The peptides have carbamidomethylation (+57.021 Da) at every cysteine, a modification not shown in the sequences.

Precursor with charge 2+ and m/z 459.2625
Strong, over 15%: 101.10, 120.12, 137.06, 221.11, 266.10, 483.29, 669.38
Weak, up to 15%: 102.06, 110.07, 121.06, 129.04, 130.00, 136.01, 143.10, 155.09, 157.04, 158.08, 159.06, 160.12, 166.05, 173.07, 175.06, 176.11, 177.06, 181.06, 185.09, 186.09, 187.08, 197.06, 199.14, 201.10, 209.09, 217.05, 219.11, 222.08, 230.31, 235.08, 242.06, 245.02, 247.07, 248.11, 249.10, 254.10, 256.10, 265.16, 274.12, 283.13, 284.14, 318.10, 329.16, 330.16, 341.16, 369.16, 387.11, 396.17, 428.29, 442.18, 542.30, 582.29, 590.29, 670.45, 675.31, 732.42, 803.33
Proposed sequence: TFSVSLQK[Label:13C(6)15N(2)], secure
Error: -0.5 ppm; Source protein: Exocyst complex component 6 (EXOC6, Q8TAG9); Position in protein: 227-234; Observed mass: 916.510 Da
Annotation: 120.12 (F immonium), 137.06 (y1-18), 155.09 (y1), 221.11 (a2), 249.10 (b2), 265.16 (y2-18), 266.10 (y2-17), 283.13 (y2), 318.10 (b3-18), 396.17 (y3), 483.29 (y4), 582.29 (y5), 669.38 (y6), 670.45 (y6 M+1)

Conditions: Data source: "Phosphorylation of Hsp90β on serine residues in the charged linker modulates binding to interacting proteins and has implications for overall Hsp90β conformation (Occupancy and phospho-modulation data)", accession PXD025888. This one is from Homo sapiens. Measured on Orbitrap Fusion. Fragment tolerance: 0.5 m/z.